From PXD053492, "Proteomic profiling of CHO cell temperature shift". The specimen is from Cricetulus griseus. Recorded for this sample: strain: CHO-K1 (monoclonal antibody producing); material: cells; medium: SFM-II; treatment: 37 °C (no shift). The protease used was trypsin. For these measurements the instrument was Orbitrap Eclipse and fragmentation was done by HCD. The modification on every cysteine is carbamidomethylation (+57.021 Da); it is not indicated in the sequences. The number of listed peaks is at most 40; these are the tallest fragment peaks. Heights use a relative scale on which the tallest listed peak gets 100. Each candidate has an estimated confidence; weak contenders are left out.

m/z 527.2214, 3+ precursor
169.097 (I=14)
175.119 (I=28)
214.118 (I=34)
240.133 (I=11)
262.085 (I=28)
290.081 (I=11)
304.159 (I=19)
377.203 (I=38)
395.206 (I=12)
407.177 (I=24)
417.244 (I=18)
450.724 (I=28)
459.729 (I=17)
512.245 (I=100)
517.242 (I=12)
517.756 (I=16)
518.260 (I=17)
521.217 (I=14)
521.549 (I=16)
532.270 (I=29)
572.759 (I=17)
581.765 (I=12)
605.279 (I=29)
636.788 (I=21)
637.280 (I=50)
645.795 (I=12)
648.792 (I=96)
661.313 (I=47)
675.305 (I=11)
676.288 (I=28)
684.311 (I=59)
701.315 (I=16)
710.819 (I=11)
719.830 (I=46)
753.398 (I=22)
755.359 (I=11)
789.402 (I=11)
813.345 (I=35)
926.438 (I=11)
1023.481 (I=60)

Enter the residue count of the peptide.
Its length is 12 residues.

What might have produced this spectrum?
CEQEDEKEDLER - 99%

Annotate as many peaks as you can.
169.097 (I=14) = ?
175.119 (I=28) = y1
214.118 (I=34) = ?
240.133 (I=11) = ?
262.085 (I=28) = a2
290.081 (I=11) = b2
304.159 (I=19) = y2
377.203 (I=38) = ?
395.206 (I=12) = y6^2
407.177 (I=24) = ?
417.244 (I=18) = y3
450.724 (I=28) = y7-H2O^2
459.729 (I=17) = y7^2
512.245 (I=100) = ?
517.242 (I=12) = y8^2
517.756 (I=16) = ?
518.260 (I=17) = ?
521.217 (I=14) = prec-H2O^3
521.549 (I=16) = prec-NH3^3
532.270 (I=29) = y4
572.759 (I=17) = y9-H2O^2
581.765 (I=12) = y9^2
605.279 (I=29) = ?
636.788 (I=21) = y10-H2O^2
637.280 (I=50) = y10-NH3^2
645.795 (I=12) = y10^2
648.792 (I=96) = ?
661.313 (I=47) = y5
675.305 (I=11) = ?
676.288 (I=28) = ?
684.311 (I=59) = ?
701.315 (I=16) = y11-H2O^2
710.819 (I=11) = ?
719.830 (I=46) = ?
753.398 (I=22) = ?
755.359 (I=11) = ?
789.402 (I=11) = y6
813.345 (I=35) = ?
926.438 (I=11) = ?
1023.481 (I=60) = ?
Another precursor seems to contribute: AAAASGEPLHNEEER (3+, m/z 527.58): 214.118 b3, 676.288 y5, 813.345 y6, 1023.481 y8